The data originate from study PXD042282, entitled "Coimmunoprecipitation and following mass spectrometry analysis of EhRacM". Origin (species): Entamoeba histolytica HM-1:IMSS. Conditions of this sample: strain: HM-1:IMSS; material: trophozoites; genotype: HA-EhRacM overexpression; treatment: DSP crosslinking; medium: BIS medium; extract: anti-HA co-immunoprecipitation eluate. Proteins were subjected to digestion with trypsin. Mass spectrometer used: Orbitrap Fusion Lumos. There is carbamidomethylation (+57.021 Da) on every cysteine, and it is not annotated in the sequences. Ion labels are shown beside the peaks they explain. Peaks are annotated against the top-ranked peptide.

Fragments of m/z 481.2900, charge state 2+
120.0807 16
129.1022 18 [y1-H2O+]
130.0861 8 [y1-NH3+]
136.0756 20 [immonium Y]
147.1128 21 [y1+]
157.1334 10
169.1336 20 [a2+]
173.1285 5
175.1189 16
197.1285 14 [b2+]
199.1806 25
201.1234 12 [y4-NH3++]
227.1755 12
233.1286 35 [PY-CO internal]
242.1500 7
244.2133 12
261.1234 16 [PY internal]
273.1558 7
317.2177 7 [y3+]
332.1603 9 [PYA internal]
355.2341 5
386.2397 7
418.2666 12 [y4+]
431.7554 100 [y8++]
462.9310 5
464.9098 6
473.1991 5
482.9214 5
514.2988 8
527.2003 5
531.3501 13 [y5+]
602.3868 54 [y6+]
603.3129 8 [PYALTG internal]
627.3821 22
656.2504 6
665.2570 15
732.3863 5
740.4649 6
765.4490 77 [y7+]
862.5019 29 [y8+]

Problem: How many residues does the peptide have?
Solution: A total of 9 residues.

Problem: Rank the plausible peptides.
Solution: VPYALTGIK - 0.99

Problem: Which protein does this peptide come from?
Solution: Small ribosomal subunit protein uS13 (RPS18, P48151), residues 27 to 35; it is shared, with other genes numbering 1.

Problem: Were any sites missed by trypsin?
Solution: Zero.